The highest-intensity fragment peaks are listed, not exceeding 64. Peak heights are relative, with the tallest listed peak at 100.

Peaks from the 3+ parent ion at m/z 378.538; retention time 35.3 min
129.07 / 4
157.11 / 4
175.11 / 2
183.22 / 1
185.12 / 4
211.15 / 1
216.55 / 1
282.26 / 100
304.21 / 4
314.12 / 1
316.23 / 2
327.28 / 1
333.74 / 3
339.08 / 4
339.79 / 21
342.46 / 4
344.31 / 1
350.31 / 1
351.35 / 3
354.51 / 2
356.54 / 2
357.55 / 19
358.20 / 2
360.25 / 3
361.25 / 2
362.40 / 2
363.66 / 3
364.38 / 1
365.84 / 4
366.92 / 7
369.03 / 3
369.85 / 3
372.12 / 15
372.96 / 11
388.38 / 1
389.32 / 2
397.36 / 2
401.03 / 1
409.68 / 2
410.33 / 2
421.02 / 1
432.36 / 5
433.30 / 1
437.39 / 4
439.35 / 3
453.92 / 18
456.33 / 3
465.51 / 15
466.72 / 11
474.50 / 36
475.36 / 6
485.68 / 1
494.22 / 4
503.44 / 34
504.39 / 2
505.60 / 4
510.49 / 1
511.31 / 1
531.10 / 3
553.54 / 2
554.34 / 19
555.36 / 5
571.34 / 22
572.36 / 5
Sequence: KVIDDMKER
Reliability: 99%
Lower-ranked matches: none found
PTMs: none | Chemical formula: C47H84N14O16S | Explained intensity: 52% | Bonds covered: 7 of 8 | Observed mass: 1132.592 Da | Order taken from the database: E8-R9
Matched peaks: y4++ = 282.26; y2 = 304.21; y5++ = 339.79; y6++ = 397.36; y3 = 432.36; y3 13C = 433.30; y7++ = 453.92; b4 = 456.33; y8++ = 503.44; b5-NH3 = 554.34; b5-NH3 13C = 555.36; b5 = 571.34; b5 13C = 572.36

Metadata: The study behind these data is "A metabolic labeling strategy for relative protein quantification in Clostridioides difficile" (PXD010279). Organism of origin: Clostridioides difficile 630. The protein sample was treated with trypsin for digestion. These are CID spectra acquired on LTQ Orbitrap Velos. Fragment tolerance: 0.5 m/z.